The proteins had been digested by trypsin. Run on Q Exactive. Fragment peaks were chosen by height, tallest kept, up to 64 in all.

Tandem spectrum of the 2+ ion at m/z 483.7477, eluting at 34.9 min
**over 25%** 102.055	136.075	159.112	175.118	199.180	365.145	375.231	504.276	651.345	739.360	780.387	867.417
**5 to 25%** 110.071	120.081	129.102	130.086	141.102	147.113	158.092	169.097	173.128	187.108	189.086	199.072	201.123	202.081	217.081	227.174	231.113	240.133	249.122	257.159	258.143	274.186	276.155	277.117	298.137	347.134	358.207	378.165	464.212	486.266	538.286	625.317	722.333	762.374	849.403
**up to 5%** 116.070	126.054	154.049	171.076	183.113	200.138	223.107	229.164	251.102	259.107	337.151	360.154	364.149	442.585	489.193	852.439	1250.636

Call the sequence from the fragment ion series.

Precursor at m/z 483.7477 and 2+, hence neutral mass 965.481 Da.

y ions: C-terminus first, starting mass water plus a proton (19.018):
y1 175.118: +156.100 = R
y2 274.186: +99.068 = V
y3 375.231: +101.045 = T
y4 504.276: +129.045 = E
y5 651.345: +147.069 = F
y6 780.387: +129.042 = E
y7 867.417: +87.030 = S
Taking the last y ion from MH+ leaves 99.07 = V

Assigned peptide VSEFETVR, theoretical mass 965.482 Da.

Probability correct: 99%
Peak assignments:
E immonium: 102.06
F immonium: 120.08
y(1)-NH3: 158.09
a(2): 159.11
b(2)-H2O: 169.10
int TV-CO: 173.13
y(1): 175.12
int TV-H2O: 183.11
b(2): 187.11
int SE-CO: 189.09
int SE-H2O: 199.07
int TV: 201.12
int SE: 217.08
int EF-CO: 249.12
y(2)-NH3: 257.16
int EF-H2O: 259.11
y(2): 274.19
int EF: 277.12
b(3)-H2O: 298.14
y(3)-NH3: 358.21
int FET-H2O: 360.15
int SEF: 364.15
y(3): 375.23
int FET: 378.17
y(4)-H2O: 486.27
y(4): 504.28
y(5): 651.35
y(6)-H2O: 762.37
y(6): 780.39
y(7)-H2O: 849.40
y(7): 867.42